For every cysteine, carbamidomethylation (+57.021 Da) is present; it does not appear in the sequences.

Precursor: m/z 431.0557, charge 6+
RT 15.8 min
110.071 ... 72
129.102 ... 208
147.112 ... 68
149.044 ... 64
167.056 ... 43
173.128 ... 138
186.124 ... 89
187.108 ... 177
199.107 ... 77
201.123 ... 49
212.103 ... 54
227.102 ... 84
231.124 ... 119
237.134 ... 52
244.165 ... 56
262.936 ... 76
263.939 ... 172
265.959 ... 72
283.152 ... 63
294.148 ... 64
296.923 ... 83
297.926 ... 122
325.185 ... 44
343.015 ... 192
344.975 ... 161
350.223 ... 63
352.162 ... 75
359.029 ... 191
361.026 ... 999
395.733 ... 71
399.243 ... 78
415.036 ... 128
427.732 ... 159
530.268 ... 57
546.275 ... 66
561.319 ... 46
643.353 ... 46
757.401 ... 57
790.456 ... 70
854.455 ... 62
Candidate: DVHM[+15.9949]PKHPELADKNVPNLHVM[+15.9949]K
Est. probability: 90%
Calculated monoisotopic mass: 2580.2941 Da | Precursor error: -1.4 ppm | Backbone bonds with an ion: 7 of 21 | Order taken from the database: D1-H3, M4-V15, H19-V20
Fragment assignments:
110.071 ... 72 = Imm-H
129.102 ... 208 = y1-H2O
147.112 ... 68 = y1
149.044 ... 64 = n/a
167.056 ... 43 = n/a
173.128 ... 138 = n/a
186.124 ... 89 = n/a
187.108 ... 177 = a2
199.107 ... 77 = n/a
201.123 ... 49 = n/a
212.103 ... 54 = n/a
227.102 ... 84 = n/a
231.124 ... 119 = n/a
237.134 ... 52 = n/a
244.165 ... 56 = n/a
262.936 ... 76 = n/a
263.939 ... 172 = n/a
265.959 ... 72 = n/a
283.152 ... 63 = n/a
294.148 ... 64 = y2
296.923 ... 83 = n/a
297.926 ... 122 = n/a
325.185 ... 44 = n/a
343.015 ... 192 = n/a
344.975 ... 161 = n/a
350.223 ... 63 = n/a
352.162 ... 75 = b3
359.029 ... 191 = n/a
361.026 ... 999 = n/a
395.733 ... 71 = y7-CH4SO 2+
399.243 ... 78 = n/a
415.036 ... 128 = n/a
427.732 ... 159 = y7 2+
530.268 ... 57 = y4
546.275 ... 66 = n/a
561.319 ... 46 = n/a
643.353 ... 46 = y5
757.401 ... 57 = y6
790.456 ... 70 = y7-CH4SO
854.455 ... 62 = y7

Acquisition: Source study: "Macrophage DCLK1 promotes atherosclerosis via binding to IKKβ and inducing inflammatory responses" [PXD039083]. Origin (species): Homo sapiens. Enzyme: trypsin. Instrument: Q Exactive Plus (fragmentation by HCD).